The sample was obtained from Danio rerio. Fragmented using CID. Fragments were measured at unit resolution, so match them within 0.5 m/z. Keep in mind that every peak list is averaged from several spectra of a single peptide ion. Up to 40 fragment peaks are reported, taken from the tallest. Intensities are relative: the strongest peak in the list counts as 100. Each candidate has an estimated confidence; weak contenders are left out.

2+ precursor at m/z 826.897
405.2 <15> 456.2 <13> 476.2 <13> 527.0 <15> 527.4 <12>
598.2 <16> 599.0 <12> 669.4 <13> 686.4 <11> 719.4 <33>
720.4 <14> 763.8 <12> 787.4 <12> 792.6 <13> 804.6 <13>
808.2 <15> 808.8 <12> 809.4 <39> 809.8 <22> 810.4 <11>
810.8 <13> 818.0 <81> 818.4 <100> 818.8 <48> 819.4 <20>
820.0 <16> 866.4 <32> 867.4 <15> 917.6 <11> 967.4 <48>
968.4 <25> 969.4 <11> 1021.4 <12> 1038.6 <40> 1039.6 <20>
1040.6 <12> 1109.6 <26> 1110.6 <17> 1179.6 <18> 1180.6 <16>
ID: QTTAAAAATFNEATER
Est. probability: 99%
PTMs: none; Theoretical neutral mass: 1651.7802 Da; Intensity explained: 51%; Order not fixed by the main ion series: Q1-A5, N11-E12, T14-R16
Annotated peaks: 405.2 is y3; 476.2 is y4; 719.4 is y6; 866.4 is y7; 967.4 is y8; 1038.6 is y9; 1109.6 is y10; 1180.6 is y11; 686.4 is b8; 787.4 is b9; 456.2 is b5-NH3; 527.4 is b6-NH3; 669.4 is b8-NH3; 818.0 is precursor-H2O^2; 720.4 is y6 iso1; 867.4 is y7 iso1; 968.4 is y8 iso1; 1039.6 is y9 iso1; 1110.6 is y10 iso1